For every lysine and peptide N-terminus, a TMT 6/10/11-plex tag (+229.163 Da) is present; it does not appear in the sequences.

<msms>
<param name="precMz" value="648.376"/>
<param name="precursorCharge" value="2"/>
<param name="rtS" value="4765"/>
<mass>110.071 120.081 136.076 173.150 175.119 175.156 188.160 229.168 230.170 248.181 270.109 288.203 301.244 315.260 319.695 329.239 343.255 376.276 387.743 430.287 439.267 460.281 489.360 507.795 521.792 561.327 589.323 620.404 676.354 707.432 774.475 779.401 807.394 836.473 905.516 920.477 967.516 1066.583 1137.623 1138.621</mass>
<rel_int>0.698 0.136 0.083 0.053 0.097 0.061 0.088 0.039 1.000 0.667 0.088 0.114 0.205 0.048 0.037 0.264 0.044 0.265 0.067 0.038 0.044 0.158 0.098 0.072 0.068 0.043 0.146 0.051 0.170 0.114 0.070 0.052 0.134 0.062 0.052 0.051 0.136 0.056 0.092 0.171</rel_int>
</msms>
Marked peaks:
y1 +K	376.276
y2 +L	489.360
y3 +M	620.404
y4 +S	707.432
y5 +E	836.473
y6 +M	967.516
b1 +V	329.239
b2 +M	460.281
b3 +E	589.323
b4 +S	676.354
b5 +M	807.394
b6 +L	920.477
a1	301.244
a3	561.327
a5	779.401
tag ion	230.170
Potential peptides:
1. VMESMLK (0.99)
Explained intensity: 50%; Residues whose order the peaks leave open: none

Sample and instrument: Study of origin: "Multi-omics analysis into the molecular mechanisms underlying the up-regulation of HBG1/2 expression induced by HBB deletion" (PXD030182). The sample derives from Homo sapiens. Conditions of this sample: strain: HUDEP2; material: cells; mixed conditions: wild type and HBB knockout. The sample was digested using trypsin. The peptide ions were fragmented by HCD; the mass spectrometer was LTQ Orbitrap.